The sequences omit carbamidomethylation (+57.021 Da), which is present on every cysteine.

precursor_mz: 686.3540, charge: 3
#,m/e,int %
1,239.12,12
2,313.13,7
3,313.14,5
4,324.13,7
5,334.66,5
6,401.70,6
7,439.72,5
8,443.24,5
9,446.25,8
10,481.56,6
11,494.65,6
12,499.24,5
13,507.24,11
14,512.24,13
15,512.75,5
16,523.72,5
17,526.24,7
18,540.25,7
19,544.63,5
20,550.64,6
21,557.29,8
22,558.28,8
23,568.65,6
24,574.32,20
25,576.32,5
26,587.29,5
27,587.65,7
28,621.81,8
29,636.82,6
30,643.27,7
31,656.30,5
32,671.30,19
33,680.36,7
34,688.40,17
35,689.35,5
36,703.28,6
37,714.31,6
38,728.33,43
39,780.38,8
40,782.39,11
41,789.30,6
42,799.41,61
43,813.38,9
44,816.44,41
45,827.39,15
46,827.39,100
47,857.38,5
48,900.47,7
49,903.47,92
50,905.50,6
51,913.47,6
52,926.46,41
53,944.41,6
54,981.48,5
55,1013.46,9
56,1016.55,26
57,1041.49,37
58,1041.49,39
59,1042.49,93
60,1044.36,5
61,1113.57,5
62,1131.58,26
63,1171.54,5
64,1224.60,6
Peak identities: 446.25: y4; 574.32: y5; 816.44: y7; 903.47: y8; 1016.55: y9; 1131.58: y10; 558.28: y16³⁺; 671.30: b6; 728.33: b7; 827.39: b8; 926.46: b9; 1041.49: b10; 557.29: y5-NH3; 799.41: y7-NH3; 1113.57: y10-H2O; 512.24: b10-H2O²⁺
Peptide candidates:
1. LDRNGDGVVDISELQEGLK, probability 0.99
Chemical formula: C86H145N25O33 | Calculated mass: 2056.0437 Da | Mass error: -1.7 ppm | Share of listed intensity explained: 55% | Backbone bonds with an ion: 10 of 18 | Species: Bos taurus

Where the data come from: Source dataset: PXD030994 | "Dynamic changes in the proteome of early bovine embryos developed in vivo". The sample under study is from Bos taurus. Sample details: strain: Holstein (donor dams); material: pooled embryos; setting: developed in vivo; time: 8-12 cell stage. Protein digestion was performed with trypsin. Instrument | timsTOF Pro.